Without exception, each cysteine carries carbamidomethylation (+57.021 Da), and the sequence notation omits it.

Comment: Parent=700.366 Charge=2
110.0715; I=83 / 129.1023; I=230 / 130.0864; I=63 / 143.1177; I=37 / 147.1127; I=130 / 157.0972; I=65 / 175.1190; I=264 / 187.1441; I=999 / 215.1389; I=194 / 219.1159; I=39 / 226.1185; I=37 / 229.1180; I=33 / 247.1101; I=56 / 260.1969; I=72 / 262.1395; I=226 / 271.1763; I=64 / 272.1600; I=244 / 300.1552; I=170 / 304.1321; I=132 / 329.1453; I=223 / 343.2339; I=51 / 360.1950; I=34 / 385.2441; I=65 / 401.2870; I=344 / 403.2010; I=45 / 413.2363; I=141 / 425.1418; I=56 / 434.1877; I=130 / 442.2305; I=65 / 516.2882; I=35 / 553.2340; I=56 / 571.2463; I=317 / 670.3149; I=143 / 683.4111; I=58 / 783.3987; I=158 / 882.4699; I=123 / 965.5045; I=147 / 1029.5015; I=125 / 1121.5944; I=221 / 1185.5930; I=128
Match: TIGVM[Oxidation]VLVHGDDK
ID confidence: 99%
Close rivals: none
Bonds covered: 10 of 12 | Order not shown by the fragments: T1-I2, G10-D11
Interpreted peaks: 147.11 is y1; 262.14 is y2; 434.19 is y4; 571.25 is y5; 670.31 is y6; 783.40 is y7; 882.47 is y8; 1029.50 is y9; 1185.59 is y11; 215.14 is b2; 272.16 is b3; 129.10 is y1-H2O; 130.09 is y1-NH3; 553.23 is y5-H2O; 965.50 is y9-CH4SO; 1121.59 is y11-CH4SO; 187.14 is a2; 157.10 is int GV; 219.12 is int VM[Oxidation]-CO; 247.11 is int VM[Oxidation]; 304.13 is int GVM[Oxidation]; 360.20 is int M[Oxidation]VL; 403.20 is int GVM[Oxidation]V; 425.14 is int HGDD; 110.07 is imm. H

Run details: Species in the dataset: Spodoptera frugiperda and Trichoplusia ni. Recorded for this sample: strain: Sf21; material: cells; extract: tryptic peptides, high pH reversed-phase prefractionated; method: MaxQuant Andromeda peak list, HCD FTMS. The digest was prepared with trypsin. Fragment peaks have been charge-reduced to 1+ wherever their charge could be determined.